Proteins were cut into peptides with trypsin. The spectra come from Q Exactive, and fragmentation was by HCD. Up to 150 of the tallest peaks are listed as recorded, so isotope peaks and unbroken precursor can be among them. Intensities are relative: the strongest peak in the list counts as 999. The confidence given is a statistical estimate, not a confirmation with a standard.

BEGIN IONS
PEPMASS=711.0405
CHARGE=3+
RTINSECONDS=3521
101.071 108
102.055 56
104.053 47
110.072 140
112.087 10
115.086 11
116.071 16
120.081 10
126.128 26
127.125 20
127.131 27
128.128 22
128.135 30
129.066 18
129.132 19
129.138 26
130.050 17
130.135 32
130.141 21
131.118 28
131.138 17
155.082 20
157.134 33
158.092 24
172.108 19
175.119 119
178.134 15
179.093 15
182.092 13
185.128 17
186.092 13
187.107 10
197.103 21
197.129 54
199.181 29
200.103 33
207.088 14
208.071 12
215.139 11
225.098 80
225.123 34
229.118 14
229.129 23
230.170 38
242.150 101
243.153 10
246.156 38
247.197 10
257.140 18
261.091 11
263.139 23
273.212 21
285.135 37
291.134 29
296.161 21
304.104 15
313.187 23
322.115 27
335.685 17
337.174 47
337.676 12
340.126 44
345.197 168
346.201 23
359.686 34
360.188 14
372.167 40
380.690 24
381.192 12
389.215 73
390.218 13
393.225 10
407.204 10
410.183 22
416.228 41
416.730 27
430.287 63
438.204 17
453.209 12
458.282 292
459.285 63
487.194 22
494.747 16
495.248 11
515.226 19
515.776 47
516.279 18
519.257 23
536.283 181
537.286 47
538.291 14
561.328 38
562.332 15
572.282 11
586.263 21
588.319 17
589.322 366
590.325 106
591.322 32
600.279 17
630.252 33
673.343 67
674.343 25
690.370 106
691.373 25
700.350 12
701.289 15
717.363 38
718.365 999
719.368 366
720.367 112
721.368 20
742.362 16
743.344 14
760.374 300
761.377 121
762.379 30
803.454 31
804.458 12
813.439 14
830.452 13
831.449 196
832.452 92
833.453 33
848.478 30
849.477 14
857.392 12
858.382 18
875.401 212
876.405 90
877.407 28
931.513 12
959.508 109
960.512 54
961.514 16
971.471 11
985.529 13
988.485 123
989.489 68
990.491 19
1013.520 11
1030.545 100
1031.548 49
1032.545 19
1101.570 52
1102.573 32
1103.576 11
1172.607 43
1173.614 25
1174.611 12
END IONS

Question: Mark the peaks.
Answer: y1 at 175.119, y2 at 246.156, y3 at 389.215, y4 at 536.283, y5 at 673.343, y5 2+ at 337.174, y6 at 760.374, y6 2+ at 380.690, y7 at 875.401, y7 2+ at 438.204, y8 at 988.485, y8 2+ at 494.747, y9 at 1101.570, y10 at 1172.607, b1 at 345.197, b2 at 458.282, b3 at 589.322, b4 at 718.365, b5 at 831.449, b6 at 959.508, b7 at 1030.545, y1-NH3 at 158.092, y2-NH3 at 229.129, y4-NH3 at 519.257, y6-H2O at 742.362, y6-NH3 at 743.344, y7-H2O at 857.392, y7-NH3 at 858.382, b4-H2O at 700.350, b5-H2O at 813.439, b7-NH3 at 1013.520, a2 at 430.287, a3 at 561.328, a4 at 690.370, a5 at 803.454, a6 at 931.513, internal-AL-CO at 157.134, internal-QA-CO at 172.108, internal-AL at 185.128, internal-SH-CO at 197.103, internal-QA at 200.103, internal-SH-H2O at 207.088, internal-SH at 225.098, internal-ID at 229.118, internal-LQ at 242.150, internal-HF-CO at 257.140, internal-ME at 261.091, internal-FE[+14.0157]-CO at 263.139, internal-HF at 285.135, internal-FE[+14.0157] at 291.134, internal-LQA at 313.187, internal-DSH-H2O at 322.115, internal-DSH at 340.126, internal-SHF at 372.167, internal-IDSH at 453.209, internal-DSHF at 487.194, internal-SHFE[+14.0157] at 515.226, imm Q at 101.071, imm E at 102.055, imm M at 104.053, imm H at 110.072, imm R-NH3 at 112.087, imm F at 120.081, intact tag at 230.170, tag reporter at 126.128, tag reporter at 127.125, tag reporter at 127.131, tag reporter at 128.128, tag reporter at 128.135, tag reporter at 129.132, tag reporter at 129.138, tag reporter at 130.135, tag reporter at 130.141, tag reporter at 131.138, internal-LQ isotope at 243.153, y5 2+ isotope at 337.676, b1 isotope at 346.201, y6 2+ isotope at 381.192, y3 isotope at 390.218, b2 isotope at 459.285, y8 2+ isotope at 495.248, y4 isotope at 537.286, y4 2nd isotope at 538.291, a3 isotope at 562.332, b3 isotope at 590.325, y5 isotope at 674.343, a4 isotope at 691.373, b4 isotope at 719.368, b4 2nd isotope at 720.367, b4 3rd isotope at 721.368, y6 isotope at 761.377, y6 2nd isotope at 762.379, a5 isotope at 804.458, b5 isotope at 832.452, b5 2nd isotope at 833.453, y7 isotope at 876.405, y7 2nd isotope at 877.407, b6 isotope at 960.512, b6 2nd isotope at 961.514, y8 isotope at 989.489, y8 2nd isotope at 990.491, b7 isotope at 1031.548, b7 2nd isotope at 1032.545, y9 isotope at 1102.573, y9 2nd isotope at 1103.576, y10 isotope at 1173.614, y10 2nd isotope at 1174.611

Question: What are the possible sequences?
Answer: [+229.1629]-DLMELQALIDSHFE[+14.0157]AR [0.90]

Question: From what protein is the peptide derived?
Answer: Troponin T, fast skeletal muscle (Tnnt3, Q9QZ47), residues 81 to 96.

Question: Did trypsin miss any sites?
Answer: Count: 0.

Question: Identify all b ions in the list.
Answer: b1, b2, b3, b4, b5, b6 and b7.

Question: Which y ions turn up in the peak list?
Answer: y1, y2, y3, y4, y5, y6, y7, y8, y9 and y10.